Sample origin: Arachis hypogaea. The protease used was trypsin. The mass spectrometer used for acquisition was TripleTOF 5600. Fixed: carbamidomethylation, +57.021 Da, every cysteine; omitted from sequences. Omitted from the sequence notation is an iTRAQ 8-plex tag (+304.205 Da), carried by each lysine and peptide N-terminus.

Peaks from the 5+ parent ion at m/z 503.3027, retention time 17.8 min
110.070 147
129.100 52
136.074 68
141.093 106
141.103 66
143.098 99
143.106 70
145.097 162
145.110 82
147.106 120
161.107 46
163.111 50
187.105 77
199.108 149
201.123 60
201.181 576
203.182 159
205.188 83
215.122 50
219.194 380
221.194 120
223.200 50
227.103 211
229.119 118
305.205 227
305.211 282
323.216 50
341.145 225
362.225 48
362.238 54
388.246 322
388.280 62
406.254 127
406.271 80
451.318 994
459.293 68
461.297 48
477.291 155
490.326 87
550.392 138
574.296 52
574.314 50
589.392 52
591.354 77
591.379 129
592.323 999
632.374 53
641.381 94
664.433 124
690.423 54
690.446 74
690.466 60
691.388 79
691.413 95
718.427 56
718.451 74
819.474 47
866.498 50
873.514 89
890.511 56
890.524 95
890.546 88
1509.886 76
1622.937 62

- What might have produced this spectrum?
  #1 TADVTGKVELPENVK 0.99

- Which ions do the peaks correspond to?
  tag ion at 305.211, PEN internal at 341.145, b1 at 406.254, y1 at 451.318, b2-H2O at 459.293, b2 at 477.291, y2 at 550.392, b3-H2O at 574.314, TGK internal at 591.379, b3 at 592.323, b7-H2O++ at 632.374, b7++ at 641.381, y3 at 664.433, VTGK internal at 690.446, b4 at 691.388, y5-NH3 at 873.514, y5 at 890.524, b9 at 1509.886, b10 at 1622.937

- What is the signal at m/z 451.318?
  m/z 451.318: y1, the last residue (K), charge 1+.

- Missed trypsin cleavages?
  The missed-cleavage count is 1, with no cut after K7.